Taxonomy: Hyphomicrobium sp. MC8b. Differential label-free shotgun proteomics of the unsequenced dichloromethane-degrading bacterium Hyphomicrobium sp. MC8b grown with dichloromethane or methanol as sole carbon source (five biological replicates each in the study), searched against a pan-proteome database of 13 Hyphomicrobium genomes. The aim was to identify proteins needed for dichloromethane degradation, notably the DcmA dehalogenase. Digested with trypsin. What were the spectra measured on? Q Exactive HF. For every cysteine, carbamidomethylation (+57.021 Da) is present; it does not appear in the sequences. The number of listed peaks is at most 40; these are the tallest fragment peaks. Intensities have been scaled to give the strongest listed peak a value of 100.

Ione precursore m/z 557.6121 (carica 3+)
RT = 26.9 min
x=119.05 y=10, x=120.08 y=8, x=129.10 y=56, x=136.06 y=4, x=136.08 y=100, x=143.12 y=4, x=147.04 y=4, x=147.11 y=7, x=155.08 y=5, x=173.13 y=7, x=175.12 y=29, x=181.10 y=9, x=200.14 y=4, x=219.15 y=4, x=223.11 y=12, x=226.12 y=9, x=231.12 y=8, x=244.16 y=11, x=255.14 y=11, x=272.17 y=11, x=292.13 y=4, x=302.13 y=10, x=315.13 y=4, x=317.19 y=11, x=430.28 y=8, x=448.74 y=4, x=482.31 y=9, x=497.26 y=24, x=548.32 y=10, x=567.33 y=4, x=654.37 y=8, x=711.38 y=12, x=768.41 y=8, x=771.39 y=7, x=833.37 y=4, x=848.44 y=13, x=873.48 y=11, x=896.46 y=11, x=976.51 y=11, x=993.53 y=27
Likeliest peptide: ISYQGEPGANSHLAAR
Chance of being right: 99%
Not ruled out: nothing close
Elemental formula: C71H111N23O24 | Calculated monoisotopic mass: 1669.8172 Da | Explained intensity: 51% | Bonds covered: 8 of 15 | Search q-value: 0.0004
Identified fragments:
136.08	immonium Y
175.12	y1
993.53	y10
497.26	y10++
896.46	y9
317.19	y3
226.12	internal-PGA
768.41	y7
430.28	y4
654.37	y6
173.13	a2
155.08	internal-PG
315.13	internal-QGE
567.33	y5
448.74	y9++
292.13	internal-YQ